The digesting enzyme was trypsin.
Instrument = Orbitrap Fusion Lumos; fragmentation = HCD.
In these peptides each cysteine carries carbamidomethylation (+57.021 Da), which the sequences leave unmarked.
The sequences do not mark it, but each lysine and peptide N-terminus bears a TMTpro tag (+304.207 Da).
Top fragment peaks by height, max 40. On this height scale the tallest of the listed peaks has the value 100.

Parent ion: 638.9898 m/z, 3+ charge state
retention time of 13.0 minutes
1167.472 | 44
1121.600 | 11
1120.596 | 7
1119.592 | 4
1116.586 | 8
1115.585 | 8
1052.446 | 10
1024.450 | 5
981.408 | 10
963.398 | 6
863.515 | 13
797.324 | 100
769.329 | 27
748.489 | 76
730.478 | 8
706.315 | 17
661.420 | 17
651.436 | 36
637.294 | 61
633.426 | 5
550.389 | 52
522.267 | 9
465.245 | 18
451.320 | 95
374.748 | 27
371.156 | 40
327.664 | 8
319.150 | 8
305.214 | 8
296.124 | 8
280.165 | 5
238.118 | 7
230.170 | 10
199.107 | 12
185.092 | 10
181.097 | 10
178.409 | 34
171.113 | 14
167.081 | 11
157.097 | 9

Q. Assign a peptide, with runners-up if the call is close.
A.
#1 CGDCPSADPTVK [very strong, 99%]

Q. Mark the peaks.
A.
157.097	PS-CO internal
167.081	PS-H2O internal
171.113	PT-CO internal
181.097	PT-H2O internal
185.092	PS internal
199.107	PT internal
305.214	tag ion
371.156	PSAD internal
374.748	y4 2+
451.320	y1
465.245	b1
522.267	b2
550.389	y2
633.426	y3-H2O
637.294	b3
651.436	y3
730.478	y4-H2O
748.489	y4
769.329	a4
797.324	b4
863.515	y5
963.398	b6-H2O
981.408	b6
1024.450	a7
1052.446	b7
1167.472	b8

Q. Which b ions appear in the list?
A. b1, b2, b3, b4, b6, b7 and b8.

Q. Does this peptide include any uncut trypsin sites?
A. The peptide contains none.

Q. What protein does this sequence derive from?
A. Elongator complex protein 1 (ELP1, O95163), residues 453 to 464.

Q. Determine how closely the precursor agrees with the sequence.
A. Theoretical m/z = 638.9897, thus error = +0.2 ppm.